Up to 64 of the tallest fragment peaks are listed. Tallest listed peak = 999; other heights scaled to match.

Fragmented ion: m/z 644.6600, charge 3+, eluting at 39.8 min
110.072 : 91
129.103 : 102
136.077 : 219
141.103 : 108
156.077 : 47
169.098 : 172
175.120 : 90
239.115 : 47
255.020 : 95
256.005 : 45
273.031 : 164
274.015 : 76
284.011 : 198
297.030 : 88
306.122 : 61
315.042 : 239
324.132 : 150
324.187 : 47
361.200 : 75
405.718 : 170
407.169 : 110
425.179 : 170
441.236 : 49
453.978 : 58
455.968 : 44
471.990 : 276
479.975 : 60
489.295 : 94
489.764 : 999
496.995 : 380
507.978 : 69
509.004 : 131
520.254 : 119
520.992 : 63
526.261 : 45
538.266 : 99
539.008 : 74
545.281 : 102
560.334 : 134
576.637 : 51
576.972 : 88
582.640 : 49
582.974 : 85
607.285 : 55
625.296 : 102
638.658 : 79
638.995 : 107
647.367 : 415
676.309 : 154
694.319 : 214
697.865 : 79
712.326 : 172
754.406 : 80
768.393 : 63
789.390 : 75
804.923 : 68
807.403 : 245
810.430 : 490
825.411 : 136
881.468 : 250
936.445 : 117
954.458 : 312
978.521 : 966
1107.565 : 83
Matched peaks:
175.120  y1
361.200  y2
489.295  y3
560.334  y4
647.367  y5
324.187  y5++
810.430  y6
405.718  y6++
881.468  y7
441.236  y7++
978.521  y8
489.764  y8++
1107.565  y9
697.865  y12++
754.406  y13++
804.923  y14++
582.640  y15+++
324.132  b3
425.179  b4
538.266  b5
625.296  b6
712.326  b7
825.411  b8
954.458  b9
526.261  b10++
545.281  y9-H2O++
306.122  b3-H2O
407.169  b4-H2O
520.254  b5-H2O
607.285  b6-H2O
694.319  b7-H2O
807.403  b8-H2O
936.445  b9-H2O
638.658  parent-H2O+++
141.103  internal PA-CO
169.098  internal PA
239.115  internal HT
110.072  Imm-H
136.077  Imm-Y
582.974  y15+++ M+1
638.995  parent-H2O+++ M+1
ID: ADHTLSSLEPAYSAKWR
Certainty: confident
Modified residues: none
Elemental formula: C86H130N24O27
Monoisotopic mass: 1930.9537 Da
Precursor error: +2.3 ppm
Precursor neutral mass: 1930.958 Da
Stretches of unproven order: A1-D2

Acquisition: The sample comes from Homo sapiens. Peptides were produced with trypsin as the protease. Frag. method: HCD.